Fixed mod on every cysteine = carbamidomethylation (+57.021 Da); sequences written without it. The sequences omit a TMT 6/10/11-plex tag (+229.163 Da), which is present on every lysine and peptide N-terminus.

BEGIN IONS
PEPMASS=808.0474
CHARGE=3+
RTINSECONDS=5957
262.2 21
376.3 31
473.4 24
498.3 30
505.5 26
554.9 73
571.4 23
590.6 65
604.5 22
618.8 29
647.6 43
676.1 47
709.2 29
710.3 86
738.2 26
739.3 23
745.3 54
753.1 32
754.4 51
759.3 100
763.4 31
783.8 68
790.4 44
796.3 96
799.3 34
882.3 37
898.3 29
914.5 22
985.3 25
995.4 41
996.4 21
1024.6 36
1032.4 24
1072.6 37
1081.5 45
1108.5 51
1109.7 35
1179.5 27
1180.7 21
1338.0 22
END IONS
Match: S[Phospho]GSIVELIAGGGSSCS[Phospho]PVLSR - 0.75 or SGS[Phospho]IVELIAGGGSSCS[Phospho]PVLSR - 0.20
Protein match: Huntingtin (HTT, P42858)
Taxon: Homo sapiens
Peaks accounted for (first sequence):
y2: 262.2
y5: 571.4
b10(2+): 618.8
b11(2+): 647.6
b12(2+): 676.1
b13-18(2+): 710.3
y6: 738.2
b6: 882.3
y7: 898.3
y8: 985.3
b7: 995.4
b7+i: 996.4
b18(2+): 1024.6
b19-98(2+): 1032.4
b19(2+) or b9-98: 1081.5
b8: 1108.5
b8+i: 1109.7
b9: 1179.5
b9+i: 1180.7

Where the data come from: The sample under study is from Homo sapiens. Nuclear/cytosolic fractionation; LysC/trypsin digestion, TMT labelling and pooling, Fe-NTA phosphopeptide enrichment, high-pH reversed-phase fractionation (6 fractions); nanoLC on Accucore150 C18, Orbitrap Fusion Lumos, SPS-MS3 TMT. The sample: strain: HEK293T; material: cells; extract: phosphopeptide enrichment (Fe-NTA); fraction: 5. Peptides were generated by digestion with trypsin. The spectra come from Orbitrap Fusion Lumos, and fragmentation was by CID. Low-resolution MS/MS; allow 0.5 m/z on fragment masses.